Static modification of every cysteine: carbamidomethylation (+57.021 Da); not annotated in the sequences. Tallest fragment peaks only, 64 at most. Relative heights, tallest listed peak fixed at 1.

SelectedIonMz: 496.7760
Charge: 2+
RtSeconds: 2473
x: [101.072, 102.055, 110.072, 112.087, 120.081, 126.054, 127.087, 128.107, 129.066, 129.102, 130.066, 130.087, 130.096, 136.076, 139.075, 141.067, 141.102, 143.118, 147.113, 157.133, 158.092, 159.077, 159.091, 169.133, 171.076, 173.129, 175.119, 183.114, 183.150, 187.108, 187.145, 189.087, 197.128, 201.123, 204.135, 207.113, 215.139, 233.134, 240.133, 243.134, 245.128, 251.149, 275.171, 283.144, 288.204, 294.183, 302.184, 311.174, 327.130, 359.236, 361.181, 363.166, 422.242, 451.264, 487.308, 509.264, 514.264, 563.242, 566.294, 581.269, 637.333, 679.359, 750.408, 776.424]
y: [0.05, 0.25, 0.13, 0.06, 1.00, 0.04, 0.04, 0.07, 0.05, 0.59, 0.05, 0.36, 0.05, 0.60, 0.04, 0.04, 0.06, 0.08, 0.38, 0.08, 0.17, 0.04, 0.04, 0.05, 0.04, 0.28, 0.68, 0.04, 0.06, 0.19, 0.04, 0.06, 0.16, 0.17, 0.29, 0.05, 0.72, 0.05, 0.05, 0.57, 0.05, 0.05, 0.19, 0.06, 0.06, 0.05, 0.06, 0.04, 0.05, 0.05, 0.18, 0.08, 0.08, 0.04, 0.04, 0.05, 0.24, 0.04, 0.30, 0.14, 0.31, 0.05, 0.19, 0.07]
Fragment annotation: 147.113 -> y1 +K, 204.135 -> y2 +G, 275.171 -> y3 +A, 422.242 -> y4 +F, 566.294 -> y6 +GS, 637.333 -> y7 +A, 750.408 -> y8 +I, 243.134 -> b2 +LE, 129.102 -> y1-H2O, 130.087 -> y1-NH3, 187.108 -> y2-NH3, 215.139 -> a2, 101.072 -> int. AG-CO, 129.066 -> int. AG, 363.166 -> int. AGSF, 102.055 -> immonium E, 120.081 -> immonium F
Hits:
- LEIAGSFAGK: confident
Molecular formula: C45H73N11O14 | Share of listed intensity explained: 55% | Bonds covered: 7 of 9 | Neutral mass: 991.537 Da

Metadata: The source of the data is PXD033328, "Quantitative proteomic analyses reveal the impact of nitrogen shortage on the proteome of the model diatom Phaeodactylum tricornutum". The origin of the sample is Phaeodactylum tricornutum. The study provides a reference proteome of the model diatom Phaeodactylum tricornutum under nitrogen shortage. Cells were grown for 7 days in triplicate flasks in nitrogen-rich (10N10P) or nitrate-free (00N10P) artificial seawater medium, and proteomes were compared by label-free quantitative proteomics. Sample conditions: strain: Pt1 CCMP2561; material: cells; time: 7 days. Protease for the digest: trypsin. MS2 spectra: HCD, acquired on Q Exactive HF.